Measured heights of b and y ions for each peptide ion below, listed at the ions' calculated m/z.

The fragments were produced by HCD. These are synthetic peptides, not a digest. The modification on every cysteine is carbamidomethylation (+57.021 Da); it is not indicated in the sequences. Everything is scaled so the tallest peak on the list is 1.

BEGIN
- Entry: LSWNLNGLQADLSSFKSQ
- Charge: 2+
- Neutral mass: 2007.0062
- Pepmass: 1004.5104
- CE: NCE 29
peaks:
1. 147.076 0.090 <y1>
2. 201.123 0.056 <b2>
3. 234.108 0.214 <y2>
4. 362.203 0.647 <y3>
5. 387.203 0.056 <b3>
6. 501.246 0.516 <b4>
7. 509.272 0.299 <y4>
8. 596.304 0.512 <y5>
9. 614.330 0.326 <b5>
10. 683.336 0.658 <y6>
11. 728.373 0.127 <b6>
12. 754.391 0.042 <y14++>
13. 785.394 0.099 <b7>
14. 796.420 0.435 <y7>
15. 811.413 0.048 <y15++>
16. 898.478 0.083 <b8>
17. 904.452 0.157 <y16++>
18. 911.447 0.438 <y8>
19. 931.476 0.033 <b17++>
20. 982.484 0.672 <y9>
21. 1026.537 0.092 <b9>
22. 1097.574 0.052 <b10>
23. 1110.543 0.649 <y10>
24. 1212.601 0.105 <b11>
25. 1223.627 0.164 <y11>
26. 1280.648 0.837 <y12>
27. 1325.685 0.050 <b12>
28. 1394.691 1.000 <y13>
29. 1507.775 0.372 <y14>
30. 1621.818 0.234 <y15>
31. 1807.897 0.038 <y16>
END

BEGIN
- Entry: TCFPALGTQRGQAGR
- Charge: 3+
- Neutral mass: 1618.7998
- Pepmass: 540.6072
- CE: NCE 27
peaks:
1. 175.119 0.006 <y1>
2. 262.086 0.231 <b2>
3. 409.154 0.046 <b3>
4. 437.236 0.003 <y8++>
5. 465.747 0.035 <y9++>
6. 488.258 0.003 <y5>
7. 506.207 0.002 <b4>
8. 522.289 0.028 <y10++>
9. 557.807 0.050 <y11++>
10. 606.334 1.000 <y12++>
11. 679.868 0.744 <y13++>
12. 690.328 0.002 <b6>
13. 694.841 0.002 <b13++>
14. 759.883 0.029 <y14++>
15. 976.456 0.001 <b9>
END

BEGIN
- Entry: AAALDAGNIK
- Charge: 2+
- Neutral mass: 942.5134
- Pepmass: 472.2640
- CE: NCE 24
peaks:
1. 143.081 0.521 <b2>
2. 147.113 0.025 <y1>
3. 214.119 0.524 <b3>
4. 260.197 0.017 <y2>
5. 309.166 0.002 <y6++>
6. 327.203 0.079 <b4>
7. 365.708 0.079 <y7++>
8. 374.240 0.012 <y3>
9. 401.227 0.099 <y8++>
10. 431.261 0.112 <y4>
11. 436.745 0.048 <y9++>
12. 442.230 0.043 <b5>
13. 502.298 0.243 <y5>
14. 513.267 0.011 <b6>
15. 570.288 0.004 <b7>
16. 617.325 1.000 <y6>
17. 684.331 0.003 <b8>
18. 730.409 0.474 <y7>
19. 797.415 0.004 <b9>
20. 801.446 0.621 <y8>
21. 872.484 0.049 <y9>
END

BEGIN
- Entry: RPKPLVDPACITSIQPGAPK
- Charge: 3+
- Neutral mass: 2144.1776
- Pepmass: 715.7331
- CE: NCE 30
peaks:
1. 147.113 0.133 <y1>
2. 244.166 0.388 <y2>
3. 254.161 0.135 <b2>
4. 403.748 0.323 <b7++>
5. 469.277 0.911 <y5>
6. 487.793 0.361 <b9++>
7. 567.808 0.844 <b10++>
8. 597.336 0.221 <y6>
9. 624.350 0.346 <b11++>
10. 670.356 0.175 <y13++>
11. 674.874 0.182 <b12++>
12. 691.461 0.203 <b6>
13. 710.420 0.250 <y7>
14. 718.390 0.130 <b13++>
15. 797.452 0.524 <y8>
16. 806.488 0.628 <b7>
17. 838.961 0.125 <b15++>
18. 898.499 1.000 <y9>
19. 974.578 0.230 <b9>
20. 1011.583 0.416 <y10>
21. 1134.609 0.135 <b10>
22. 1171.614 0.274 <y11>
23. 1242.651 0.067 <y12>
24. 1247.693 0.041 <b11>
END

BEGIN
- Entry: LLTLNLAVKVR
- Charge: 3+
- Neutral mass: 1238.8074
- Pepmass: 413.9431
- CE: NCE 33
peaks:
1. 175.119 0.354 <y1>
2. 201.645 0.008 <y3++>
3. 227.175 0.249 <b2>
4. 251.179 0.023 <y4++>
5. 274.187 0.115 <y2>
6. 286.698 0.049 <y5++>
7. 328.223 0.020 <b3>
8. 343.240 0.108 <y6++>
9. 400.261 0.300 <y7++>
10. 402.282 0.312 <y3>
11. 456.803 0.235 <y8++>
12. 501.351 0.497 <y4>
13. 507.327 0.344 <y9++>
14. 563.869 0.063 <y10++>
15. 572.388 1.000 <y5>
16. 668.434 0.019 <b6>
17. 685.472 0.460 <y6>
18. 799.515 0.979 <y7>
19. 912.599 0.116 <y8>
20. 1013.647 0.021 <y9>
END

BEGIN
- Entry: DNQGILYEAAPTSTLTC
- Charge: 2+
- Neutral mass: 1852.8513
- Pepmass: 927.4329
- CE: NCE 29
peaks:
1. 179.048 1.000 <y1>
2. 230.077 0.057 <b2>
3. 280.096 0.865 <y2>
4. 358.136 0.069 <b3>
5. 393.180 0.090 <y3>
6. 415.157 0.395 <b4>
7. 528.241 0.276 <b5>
8. 641.325 0.154 <b6>
9. 779.360 0.918 <y7>
10. 804.389 0.117 <b7>
11. 850.398 0.234 <y8>
12. 1004.468 0.129 <b9>
13. 1075.505 0.229 <b10>
END

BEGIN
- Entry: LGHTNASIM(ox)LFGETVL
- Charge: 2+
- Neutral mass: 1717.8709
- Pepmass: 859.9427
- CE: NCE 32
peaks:
1. 132.102 0.029 <y1>
2. 231.170 0.185 <y2>
3. 308.172 0.091 <b3>
4. 397.711 0.102 <b8++>
5. 409.219 0.056 <b4>
6. 471.229 1.000 <b9++>
7. 523.262 0.088 <b5>
8. 527.771 0.367 <b10++>
9. 594.299 0.279 <b6>
10. 601.305 0.156 <b11++>
11. 629.816 0.125 <b12++>
12. 665.350 0.041 <y6>
13. 681.331 0.234 <b7>
14. 694.337 0.043 <b13++>
15. 744.861 0.060 <b14++>
16. 794.416 0.399 <b8>
17. 941.451 0.928 <b9>
18. 1054.535 0.911 <b10>
19. 1201.603 0.402 <b11>
20. 1258.625 0.128 <b12>
21. 1387.667 0.143 <b13>
END

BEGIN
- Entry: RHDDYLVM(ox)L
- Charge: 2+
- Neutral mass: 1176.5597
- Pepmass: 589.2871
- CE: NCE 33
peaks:
1. 132.102 0.029 <y1>
2. 262.614 0.029 <b4++>
3. 279.137 0.479 <y2>
4. 294.167 0.034 <b2>
5. 344.146 0.110 <b5++>
6. 378.206 0.059 <y3>
7. 400.688 0.177 <b6++>
8. 409.194 0.078 <b3>
9. 450.222 0.068 <b7++>
10. 491.290 0.006 <y4>
11. 523.740 0.025 <b8++>
12. 524.221 0.333 <b4>
13. 687.284 0.508 <b5>
14. 800.369 1.000 <b6>
15. 899.437 0.695 <b7>
16. 1046.472 0.045 <b8>
END

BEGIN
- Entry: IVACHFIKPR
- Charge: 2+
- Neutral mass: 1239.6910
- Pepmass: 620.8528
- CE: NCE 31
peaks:
1. 175.119 0.233 <y1>
2. 213.160 0.284 <b2>
3. 399.243 0.287 <y6++>
4. 400.267 0.334 <y3>
5. 479.258 0.269 <y7++>
6. 513.351 0.259 <y4>
7. 514.777 0.638 <y8++>
8. 564.311 0.317 <y9++>
9. 660.419 0.257 <y5>
10. 797.478 0.406 <y6>
11. 1028.546 1.000 <y8>
END

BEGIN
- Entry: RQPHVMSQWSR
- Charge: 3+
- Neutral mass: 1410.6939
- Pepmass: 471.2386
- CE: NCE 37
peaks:
1. 175.119 0.733 <y1>
2. 260.143 0.605 <b4++>
3. 262.151 0.132 <y2>
4. 285.167 0.200 <b2>
5. 309.677 0.086 <b5++>
6. 332.164 0.054 <y5++>
7. 382.220 0.099 <b3>
8. 448.230 0.203 <y3>
9. 519.279 1.000 <b4>
10. 576.289 0.145 <y4>
11. 618.347 0.087 <b5>
12. 663.321 0.557 <y5>
13. 794.361 0.664 <y6>
14. 893.430 0.170 <y7>
END

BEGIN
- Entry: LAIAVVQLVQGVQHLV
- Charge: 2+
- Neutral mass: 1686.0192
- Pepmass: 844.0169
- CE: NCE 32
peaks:
1. 185.128 0.780 <b2>
2. 231.170 0.127 <y2>
3. 298.213 1.000 <b3>
4. 368.229 0.470 <y3>
5. 369.250 0.880 <b4>
6. 468.318 0.595 <b5>
7. 496.288 0.283 <y4>
8. 567.386 0.161 <b6>
9. 652.378 0.588 <y6>
10. 695.445 0.291 <b7>
11. 780.436 0.205 <y7>
12. 808.529 0.210 <b8>
13. 879.505 0.502 <y8>
14. 1120.647 0.331 <y10>
15. 1219.716 0.676 <y11>
16. 1318.784 0.204 <y12>
17. 1319.805 0.097 <b13>
18. 1389.821 0.167 <y13>
END

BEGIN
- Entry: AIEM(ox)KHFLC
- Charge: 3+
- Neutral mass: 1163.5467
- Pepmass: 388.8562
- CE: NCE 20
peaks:
1. 179.048 0.381 <y1>
2. 185.128 0.168 <b2>
3. 292.133 0.072 <y2>
4. 314.171 0.007 <b3>
5. 352.681 0.011 <y5++>
6. 426.199 0.062 <y6++>
7. 437.218 0.047 <b7++>
8. 439.201 0.015 <y3>
9. 490.720 1.000 <y7++>
10. 493.760 0.064 <b8++>
11. 547.262 0.543 <y8++>
12. 576.260 0.013 <y4>
13. 704.355 0.033 <y5>
14. 851.390 0.015 <y6>
15. 873.429 0.008 <b7>
END